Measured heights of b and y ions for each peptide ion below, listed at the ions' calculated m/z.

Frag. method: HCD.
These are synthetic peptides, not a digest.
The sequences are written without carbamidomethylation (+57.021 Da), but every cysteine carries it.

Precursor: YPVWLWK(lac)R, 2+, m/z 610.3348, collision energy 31
175.119; 339 "y1"
261.123; 536 "b2"
360.192; 131 "b3"
375.235; 51 "y2"
430.742; 23 "y5^2"
523.279; 25 "b7^2"
528.803; 281 "y7^2"
546.271; 87 "b4"
561.314; 258 "y3"
674.398; 448 "y4"
860.478; 1000 "y5"
959.546; 578 "y6"
1056.599; 123 "y7"

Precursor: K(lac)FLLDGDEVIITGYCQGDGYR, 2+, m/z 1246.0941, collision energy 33
175.119; 246 "y1"
338.182; 44 "y2"
348.192; 734 "b2"
395.204; 696 "y3"
461.276; 1000 "b3"
510.231; 35 "y4"
567.252; 96 "y5"
574.360; 108 "b4"
689.387; 82 "b5"
695.311; 45 "y6"
861.435; 46 "b7"
990.478; 71 "b8"
1075.426; 90 "y9"
1089.546; 93 "b9"
1202.630; 49 "b10"

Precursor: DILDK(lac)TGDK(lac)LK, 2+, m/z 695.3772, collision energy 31
147.113; 268 "y1"
229.118; 1000 "b2"
260.197; 72 "y2"
329.176; 116 "b5^2"
342.202; 77 "b3"
457.229; 58 "b4"
460.313; 139 "y3"
467.266; 108 "y7^2"
524.780; 125 "y8^2"
575.340; 74 "y4"
581.322; 194 "y9^2"
632.361; 379 "y5"
657.345; 37 "b5"
733.409; 578 "y6"
758.393; 15 "b6"
815.415; 24 "b7"
930.441; 20 "b8"
933.525; 268 "y7"
1048.552; 650 "y8"
1130.558; 12 "b9"
1161.636; 303 "y9"
1243.642; 4 "b10"

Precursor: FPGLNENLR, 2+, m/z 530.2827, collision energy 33
175.119; 150 "y1"
245.128; 64 "b2"
288.203; 24 "y2"
302.150; 65 "b3"
379.711; 9 "y6^2"
402.246; 79 "y3"
415.234; 14 "b4"
456.749; 1000 "y8^2"
531.289; 84 "y4"
645.331; 316 "y5"
758.416; 156 "y6"
815.437; 853 "y7"
912.490; 191 "y8"

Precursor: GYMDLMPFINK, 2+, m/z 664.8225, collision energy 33
147.113; 87 "y1"
221.092; 327 "b2"
261.156; 525 "y2"
309.684; 11 "y5^2"
352.133; 55 "b3"
374.240; 196 "y3"
375.204; 15 "y6^2"
467.159; 106 "b4"
489.260; 55 "y8^2"
521.308; 76 "y4"
580.244; 45 "b5"
618.361; 1000 "y5"
711.284; 12 "b6"
749.401; 329 "y6"
862.486; 149 "y7"
977.512; 318 "y8"
1108.553; 151 "y9"

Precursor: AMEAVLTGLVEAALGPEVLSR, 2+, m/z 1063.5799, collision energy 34
175.119; 200 "y1"
203.085; 199 "b2"
262.151; 99 "y2"
332.127; 425 "b3"
375.235; 103 "y3"
403.165; 434 "b4"
474.303; 137 "y4"
502.233; 194 "b5"
615.317; 71 "b6"
700.399; 303 "y6"
716.365; 68 "b7"
757.420; 1000 "y7"
773.386; 132 "b8"
870.504; 374 "y8"
886.470; 84 "b9"
941.541; 432 "y9"
985.539; 39 "b10"
1012.579; 569 "y10"
1141.621; 783 "y11"
1240.690; 804 "y12"
1353.774; 234 "y13"
1410.795; 843 "y14"
1511.843; 759 "y15"
1624.927; 515 "y16"
1723.995; 87 "y17"

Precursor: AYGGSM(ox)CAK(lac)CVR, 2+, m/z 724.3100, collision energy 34
175.119; 1000 "y1"
235.108; 359 "b2"
274.187; 181 "y2"
292.129; 129 "b3"

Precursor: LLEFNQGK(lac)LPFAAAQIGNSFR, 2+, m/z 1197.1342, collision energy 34
175.119; 76 "y1"
227.175; 131 "b2"
322.187; 44 "y2"
356.218; 78 "b3"
409.219; 32 "y3"
523.262; 24 "y4"
580.284; 147 "y5"
617.329; 27 "b5"
693.368; 66 "y6"
802.409; 23 "b7"
821.426; 69 "y7"
892.464; 117 "y8"
963.501; 125 "y9"
1034.538; 137 "y10"
1181.606; 54 "y11"
1278.659; 1000 "y12"
1391.743; 252 "y13"
1591.859; 77 "y14"
1648.881; 199 "y15"
1776.939; 32 "y16"